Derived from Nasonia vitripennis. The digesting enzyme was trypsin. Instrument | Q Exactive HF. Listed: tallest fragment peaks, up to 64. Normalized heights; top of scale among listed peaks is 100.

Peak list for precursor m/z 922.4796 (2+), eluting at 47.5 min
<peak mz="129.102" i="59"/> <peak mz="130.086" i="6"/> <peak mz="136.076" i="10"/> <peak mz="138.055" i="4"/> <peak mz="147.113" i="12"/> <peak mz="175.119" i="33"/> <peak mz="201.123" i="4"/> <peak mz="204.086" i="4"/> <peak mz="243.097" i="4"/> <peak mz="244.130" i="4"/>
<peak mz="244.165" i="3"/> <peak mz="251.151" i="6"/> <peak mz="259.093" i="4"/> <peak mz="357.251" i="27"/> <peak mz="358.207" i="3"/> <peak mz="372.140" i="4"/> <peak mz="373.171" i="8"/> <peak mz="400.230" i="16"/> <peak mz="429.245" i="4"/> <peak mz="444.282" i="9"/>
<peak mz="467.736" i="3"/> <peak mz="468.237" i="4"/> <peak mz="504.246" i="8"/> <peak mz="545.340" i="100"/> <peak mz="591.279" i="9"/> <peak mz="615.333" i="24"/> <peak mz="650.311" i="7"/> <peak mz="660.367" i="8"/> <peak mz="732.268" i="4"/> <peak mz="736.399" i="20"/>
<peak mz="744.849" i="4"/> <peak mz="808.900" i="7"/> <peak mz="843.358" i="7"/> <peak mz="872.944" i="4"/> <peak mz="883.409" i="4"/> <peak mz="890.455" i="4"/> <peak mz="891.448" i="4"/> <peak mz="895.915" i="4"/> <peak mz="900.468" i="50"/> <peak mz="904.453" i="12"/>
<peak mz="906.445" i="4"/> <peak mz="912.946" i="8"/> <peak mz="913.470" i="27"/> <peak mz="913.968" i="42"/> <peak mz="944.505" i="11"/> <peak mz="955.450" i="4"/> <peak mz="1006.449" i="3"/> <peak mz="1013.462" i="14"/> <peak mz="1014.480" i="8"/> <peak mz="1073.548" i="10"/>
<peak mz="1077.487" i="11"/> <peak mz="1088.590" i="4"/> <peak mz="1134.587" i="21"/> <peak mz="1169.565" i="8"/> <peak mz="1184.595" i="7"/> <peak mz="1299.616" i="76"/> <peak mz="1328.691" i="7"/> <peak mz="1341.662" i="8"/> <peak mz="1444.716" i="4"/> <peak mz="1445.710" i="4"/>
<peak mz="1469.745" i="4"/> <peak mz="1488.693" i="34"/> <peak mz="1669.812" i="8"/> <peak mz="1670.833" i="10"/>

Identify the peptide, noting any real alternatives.
* TAAEIERENAVDVASLR, 99%

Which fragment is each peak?
175.12 y1; 201.12 internal SL; 244.13 b3; 358.21 y3-NH3; 373.17 b4; 429.25 y4-NH3; 468.24 b5-H2O; 545.34 y5; 615.33 y11²⁺; 650.31 b12²⁺; 660.37 y6; 736.40 y13²⁺; 883.41 b8-NH3; 913.47 precursor-H2O²⁺; 913.97 precursor-NH3²⁺; 944.51 y9; 1014.48 b9; 1073.55 y10; 1184.60 b11; 1299.62 b12; 1341.66 y12-NH3; 1469.75 b14; 1669.81 b16

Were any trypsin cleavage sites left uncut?
The number of missed sites is 1: after R7.

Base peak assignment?
The signal at m/z 545.340 is annotated y5: the last 5 residues (VASLR), charge 1+.

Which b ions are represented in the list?
b3, b4, b9, b11, b12, b14 and b16.